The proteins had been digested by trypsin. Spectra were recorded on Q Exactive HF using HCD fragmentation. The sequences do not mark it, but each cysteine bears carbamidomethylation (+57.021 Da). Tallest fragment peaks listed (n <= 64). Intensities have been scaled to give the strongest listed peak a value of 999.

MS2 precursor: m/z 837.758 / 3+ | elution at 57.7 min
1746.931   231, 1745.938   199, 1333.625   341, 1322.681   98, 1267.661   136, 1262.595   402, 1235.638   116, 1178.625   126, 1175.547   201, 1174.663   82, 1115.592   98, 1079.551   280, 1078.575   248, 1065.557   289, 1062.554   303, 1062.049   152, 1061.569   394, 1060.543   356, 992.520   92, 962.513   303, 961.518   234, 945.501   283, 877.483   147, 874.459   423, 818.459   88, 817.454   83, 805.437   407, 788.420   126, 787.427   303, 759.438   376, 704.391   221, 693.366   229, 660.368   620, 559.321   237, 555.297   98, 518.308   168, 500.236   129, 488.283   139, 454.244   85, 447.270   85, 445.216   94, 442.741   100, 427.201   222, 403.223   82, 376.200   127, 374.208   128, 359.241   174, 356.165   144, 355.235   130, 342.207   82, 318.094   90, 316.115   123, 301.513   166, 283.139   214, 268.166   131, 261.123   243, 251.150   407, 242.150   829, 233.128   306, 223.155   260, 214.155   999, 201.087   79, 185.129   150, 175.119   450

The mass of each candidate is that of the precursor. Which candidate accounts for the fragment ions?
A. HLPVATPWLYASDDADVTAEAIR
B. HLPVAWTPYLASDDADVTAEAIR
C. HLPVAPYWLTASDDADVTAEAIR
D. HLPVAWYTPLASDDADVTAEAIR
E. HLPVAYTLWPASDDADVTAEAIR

HLPVAWTPYLASDDADVTAEAIR (B). Counting the matched b and y ions gives 16 for A, 20 for B, 16 for C, 18 for D and 16 for E.

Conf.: almost certain
Interpreted peaks:
* 175.12 = y1
* 359.24 = y3
* 488.28 = y4
* 559.32 = y5
* 660.37 = y6
* 759.44 = y7
* 874.46 = y8
* 945.50 = y9
* 1060.54 = y10
* 1175.55 = y11
* 1262.60 = y12
* 1333.63 = y13
* 251.15 = b2
* 447.27 = b4
* 518.31 = b5
* 704.39 = b6
* 805.44 = b7
* 403.22 = b7^2
* 1065.56 = b9
* 1178.63 = b10
* 787.43 = b7-H2O
* 442.74 = b8-H2O^2
* 223.16 = a2
* 185.13 = internal-LA
* 201.09 = internal-AE
* 233.13 = internal-PY-CO
* 261.12 = internal-PY
* 268.17 = internal-PVA
* 318.09 = internal-SDD
* 374.21 = internal-PYL
* 454.24 = internal-PVAW
* 555.30 = internal-PVAWT